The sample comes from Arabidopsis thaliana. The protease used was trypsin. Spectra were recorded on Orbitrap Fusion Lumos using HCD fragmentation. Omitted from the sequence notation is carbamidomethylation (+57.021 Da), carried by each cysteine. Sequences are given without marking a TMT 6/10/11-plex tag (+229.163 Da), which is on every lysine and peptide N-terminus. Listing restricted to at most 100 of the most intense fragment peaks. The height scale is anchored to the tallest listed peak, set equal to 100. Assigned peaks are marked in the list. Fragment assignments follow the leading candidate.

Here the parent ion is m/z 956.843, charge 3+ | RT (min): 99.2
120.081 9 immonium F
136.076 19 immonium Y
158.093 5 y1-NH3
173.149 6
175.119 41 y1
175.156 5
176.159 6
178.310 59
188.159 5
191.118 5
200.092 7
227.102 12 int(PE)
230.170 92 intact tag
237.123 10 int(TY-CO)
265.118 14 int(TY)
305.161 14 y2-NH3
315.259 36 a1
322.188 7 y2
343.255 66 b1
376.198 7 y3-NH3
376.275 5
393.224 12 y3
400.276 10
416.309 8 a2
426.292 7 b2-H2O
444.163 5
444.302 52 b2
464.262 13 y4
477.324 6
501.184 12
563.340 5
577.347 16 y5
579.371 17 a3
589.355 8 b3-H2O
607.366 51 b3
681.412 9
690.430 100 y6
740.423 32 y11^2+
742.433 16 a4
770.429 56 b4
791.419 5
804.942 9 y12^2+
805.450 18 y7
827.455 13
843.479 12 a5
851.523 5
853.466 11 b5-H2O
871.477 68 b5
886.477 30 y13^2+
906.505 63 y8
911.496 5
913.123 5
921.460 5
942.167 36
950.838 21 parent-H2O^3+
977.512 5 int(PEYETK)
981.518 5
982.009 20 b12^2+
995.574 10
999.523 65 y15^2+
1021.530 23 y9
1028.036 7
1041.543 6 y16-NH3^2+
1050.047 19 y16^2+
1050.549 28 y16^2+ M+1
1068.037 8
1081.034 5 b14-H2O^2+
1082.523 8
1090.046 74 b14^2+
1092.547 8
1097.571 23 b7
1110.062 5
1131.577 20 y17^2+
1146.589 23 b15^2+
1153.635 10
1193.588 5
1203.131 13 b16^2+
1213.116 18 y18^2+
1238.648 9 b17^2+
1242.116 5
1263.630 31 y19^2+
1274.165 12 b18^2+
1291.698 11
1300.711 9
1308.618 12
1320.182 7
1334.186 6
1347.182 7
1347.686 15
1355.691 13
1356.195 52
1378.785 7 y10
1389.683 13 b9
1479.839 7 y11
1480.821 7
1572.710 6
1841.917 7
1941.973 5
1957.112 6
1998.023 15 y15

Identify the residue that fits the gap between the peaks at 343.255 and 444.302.
The gap equals 101.047 and corresponds to threonine (T), which has a residue mass of 101.048.

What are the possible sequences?
LTYYTPEYETKDTDILAAFR
Match confidence: 0.99